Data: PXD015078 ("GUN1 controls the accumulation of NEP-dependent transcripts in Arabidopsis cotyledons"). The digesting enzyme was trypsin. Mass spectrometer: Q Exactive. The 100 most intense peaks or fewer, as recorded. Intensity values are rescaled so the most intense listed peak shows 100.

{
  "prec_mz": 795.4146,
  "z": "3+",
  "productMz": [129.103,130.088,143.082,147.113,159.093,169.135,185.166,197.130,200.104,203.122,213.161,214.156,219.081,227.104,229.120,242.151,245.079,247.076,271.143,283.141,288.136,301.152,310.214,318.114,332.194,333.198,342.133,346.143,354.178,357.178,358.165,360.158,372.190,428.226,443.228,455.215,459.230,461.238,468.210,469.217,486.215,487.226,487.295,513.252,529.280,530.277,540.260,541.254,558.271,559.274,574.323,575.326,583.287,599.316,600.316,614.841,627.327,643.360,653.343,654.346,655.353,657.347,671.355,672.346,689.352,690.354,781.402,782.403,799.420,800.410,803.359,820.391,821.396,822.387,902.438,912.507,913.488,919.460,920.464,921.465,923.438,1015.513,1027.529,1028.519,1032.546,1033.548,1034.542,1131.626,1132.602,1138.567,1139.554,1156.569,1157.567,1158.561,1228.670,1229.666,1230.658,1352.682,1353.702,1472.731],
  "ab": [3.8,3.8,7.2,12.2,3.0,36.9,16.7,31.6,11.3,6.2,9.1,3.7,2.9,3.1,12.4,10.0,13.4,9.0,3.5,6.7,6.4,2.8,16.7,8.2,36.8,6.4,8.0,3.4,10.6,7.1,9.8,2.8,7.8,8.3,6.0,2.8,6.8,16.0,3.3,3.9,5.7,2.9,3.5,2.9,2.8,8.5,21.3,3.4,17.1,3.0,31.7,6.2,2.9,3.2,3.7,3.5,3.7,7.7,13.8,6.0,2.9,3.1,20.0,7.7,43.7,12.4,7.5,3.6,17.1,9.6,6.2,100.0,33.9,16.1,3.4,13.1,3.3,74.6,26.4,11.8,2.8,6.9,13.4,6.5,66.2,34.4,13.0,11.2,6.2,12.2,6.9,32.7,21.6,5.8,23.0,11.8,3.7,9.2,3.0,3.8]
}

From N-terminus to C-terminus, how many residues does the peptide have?
22 residues long.

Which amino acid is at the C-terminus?
K = lysine.

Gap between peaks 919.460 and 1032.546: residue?
The match is leucine or isoleucine (L/I): gap 113.086, residue mass 113.084.

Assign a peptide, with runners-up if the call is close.
AAGATWIQLDEPVLVMDLEGQK (0.99)

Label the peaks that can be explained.
y1 147.113 | y3 332.194 | y4 461.238 | y5 574.323 | y6 689.352 | y7 820.391 | y8 919.460 | y9 1032.546 | y10 1131.626 | y11 1228.670 | y11++ 614.841 | y13 1472.731 | b2 143.082 | b3 200.104 | b4 271.143 | b5 372.190 | b6 558.271 | b7 671.355 | b8 799.420 | b9 912.507 | b10 1027.529 | b11 1156.569 | b13 1352.682 | y1-H2O 129.103 | y1-NH3 130.088 | y4-H2O 443.228 | y7-NH3 803.359 | y8-NH3 902.438 | y9-NH3 1015.513 | b5-H2O 354.178 | b6-H2O 540.260 | b7-H2O 653.343 | b8-H2O 781.402 | b11-H2O 1138.567 | b11-NH3 1139.554 | a6 530.277 | a7 643.360 | internal PV-CO 169.135 | internal VL-CO 185.166 | internal PV 197.130 | internal VL 213.161 | internal IQ-CO 214.156 | internal MD-CO 219.081 | internal EP 227.104 | internal LD 229.120 | internal IQ 242.151 | internal DE 245.079 | internal MD 247.076 | internal TW 288.136 | internal AGAT 301.152 | internal PVL 310.214 | internal DEP 342.133 | internal VMD 346.143 | internal QLD 357.178 | internal LDE 358.165 | internal MDL 360.158 | internal LDEP 455.215 | internal LVMD 459.230 | internal TWIQ 529.280 | internal PVLVMD 655.353 | imm(W) 159.093 | y3 iso1 333.198 | b6 iso1 559.274 | y5 iso1 575.326 | b7-H2O iso1 654.346 | y6 iso1 690.354 | b8-H2O iso1 782.403 | y7 iso1 821.396 | y8 iso1 920.464 | y8 iso2 921.465 | y9 iso1 1033.548 | b11 iso1 1157.567 | b11 iso2 1158.561 | y11 iso1 1229.666

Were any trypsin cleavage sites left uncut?
No missed sites.

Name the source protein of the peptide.
5-methyltetrahydropteroyltriglutamate--homocysteine methyltransferase 1 (MS1, O50008), residues 197 to 218 (shared; other genes: 1).

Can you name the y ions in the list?
y1, y3, y4, y5, y6, y7, y8, y9, y10, y11 and y13.

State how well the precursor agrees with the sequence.
Calculated m/z 795.4104 implies an error of +5.3 ppm.